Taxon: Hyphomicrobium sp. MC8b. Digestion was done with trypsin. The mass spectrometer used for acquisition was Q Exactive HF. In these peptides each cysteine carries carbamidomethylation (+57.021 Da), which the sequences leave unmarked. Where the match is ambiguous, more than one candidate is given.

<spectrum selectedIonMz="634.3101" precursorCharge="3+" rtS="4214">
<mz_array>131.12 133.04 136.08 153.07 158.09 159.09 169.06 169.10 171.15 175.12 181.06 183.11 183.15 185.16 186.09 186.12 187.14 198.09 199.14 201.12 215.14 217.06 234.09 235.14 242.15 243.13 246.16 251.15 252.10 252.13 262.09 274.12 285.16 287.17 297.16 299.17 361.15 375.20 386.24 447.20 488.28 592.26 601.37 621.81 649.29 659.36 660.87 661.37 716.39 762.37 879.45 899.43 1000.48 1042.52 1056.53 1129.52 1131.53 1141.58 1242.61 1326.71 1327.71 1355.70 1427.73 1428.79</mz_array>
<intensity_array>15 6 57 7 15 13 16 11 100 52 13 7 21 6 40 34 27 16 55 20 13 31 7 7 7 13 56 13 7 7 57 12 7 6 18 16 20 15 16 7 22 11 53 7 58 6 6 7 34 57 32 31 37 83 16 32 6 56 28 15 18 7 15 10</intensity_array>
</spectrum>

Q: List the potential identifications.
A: {"M[+15.9949]NVGQILETHLGWACR": "99%"}

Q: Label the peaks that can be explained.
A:
ion	m/z
immonium C(cam)	133.04
y1-NH3	158.09
immonium W	159.09
y1	175.12
b2-CH4SO	198.09
a2	234.09
b2	262.09
VGQ internal	285.16
b3-CH4SO	297.16
GQI internal	299.17
b3	361.15
y4	592.26
y10++	621.81
y5	649.29
y6	762.37
y7	899.43
y8	1000.48
y9	1129.52
y10	1242.61
y11	1355.70

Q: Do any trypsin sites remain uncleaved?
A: No missed sites.